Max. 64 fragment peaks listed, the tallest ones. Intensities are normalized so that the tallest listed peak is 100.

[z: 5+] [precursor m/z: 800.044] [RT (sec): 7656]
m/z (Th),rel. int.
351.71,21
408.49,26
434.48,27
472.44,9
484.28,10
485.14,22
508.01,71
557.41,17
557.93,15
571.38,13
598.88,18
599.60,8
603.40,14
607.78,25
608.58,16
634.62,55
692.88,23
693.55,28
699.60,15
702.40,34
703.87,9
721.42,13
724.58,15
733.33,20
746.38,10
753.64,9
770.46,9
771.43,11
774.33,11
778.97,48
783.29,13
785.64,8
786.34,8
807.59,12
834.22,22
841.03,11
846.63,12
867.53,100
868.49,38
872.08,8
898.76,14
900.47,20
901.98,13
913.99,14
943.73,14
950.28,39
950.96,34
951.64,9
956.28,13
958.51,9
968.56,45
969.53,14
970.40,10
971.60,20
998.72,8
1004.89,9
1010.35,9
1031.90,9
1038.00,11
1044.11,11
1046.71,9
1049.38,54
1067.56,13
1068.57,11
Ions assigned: 484.28 y4, 571.38 y5 +S, 699.60 y6 +Q, 770.46 y7 +A, 867.53 y8 +P, 968.56 y9 +T, 1067.56 y10 +V, 900.47 y18²⁺, 1049.38 y21²⁺ +PLS, 603.40 b3 +[+304.2071]-AQV, 702.40 b4 +V, 943.73 b6 +LQ, 508.01 b7²⁺ +A, 868.49 y8 iso1, 969.53 y9 iso1
Best candidate: [+304.2071]-AQVVLQAVTAVQTANTPLSGTTVSESAVTPAQSPVLR
Estimated probability: 0.90
Formula: C167[13C]7H296N46[15N]2O58 | Calculated mass: 3995.1864 Da | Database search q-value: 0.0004 | Protein match: Polypyrimidine tract-binding protein 2 (Ptbp2, Q91Z31) | Residues: 146-182 | Organism: Mus musculus | Precursor neutral mass: 3995.184 Da

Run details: Taxon: Mus musculus. The digestion used trypsin. Measured on Orbitrap Eclipse (CID). Low-resolution MS/MS; allow 0.5 m/z on fragment masses.